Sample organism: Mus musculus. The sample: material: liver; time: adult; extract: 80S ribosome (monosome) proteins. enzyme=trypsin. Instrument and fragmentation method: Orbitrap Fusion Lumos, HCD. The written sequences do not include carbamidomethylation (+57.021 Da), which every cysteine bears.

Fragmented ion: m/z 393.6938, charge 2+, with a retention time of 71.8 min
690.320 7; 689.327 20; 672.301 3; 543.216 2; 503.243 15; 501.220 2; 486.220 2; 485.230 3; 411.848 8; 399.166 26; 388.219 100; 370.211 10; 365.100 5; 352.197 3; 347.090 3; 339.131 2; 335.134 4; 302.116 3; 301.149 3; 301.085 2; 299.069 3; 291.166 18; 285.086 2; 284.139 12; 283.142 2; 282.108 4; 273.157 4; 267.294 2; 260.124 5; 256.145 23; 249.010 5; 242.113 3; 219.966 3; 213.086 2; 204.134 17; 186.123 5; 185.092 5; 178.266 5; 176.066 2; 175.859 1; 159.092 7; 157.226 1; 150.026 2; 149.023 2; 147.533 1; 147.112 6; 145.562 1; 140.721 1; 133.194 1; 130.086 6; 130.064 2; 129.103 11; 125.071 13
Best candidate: PWDPSGK
Confidence: near certain
Could also be: none
Calculated mass: 785.3708 Da; Mass error: +2.8 ppm; Bonds covered: 6 of 6; Neutral mass: 785.373 Da
Explained peaks: 129.103 = y1-H2O | 130.086 = y1-NH3 | 147.112 = y1 | 159.092 = imm W | 185.092 = internal-PS | 186.123 = y2-H2O | 204.134 = y2 | 213.086 = internal-DP | 242.113 = internal-PSG | 256.145 = a2 | 273.157 = y3-H2O | 284.139 = b2 | 291.166 = y3 | 370.211 = y4-H2O | 388.219 = y4 | 399.166 = b3 | 485.230 = y5-H2O | 486.220 = y5-NH3 | 503.243 = y5 | 672.301 = y6-NH3 | 689.327 = y6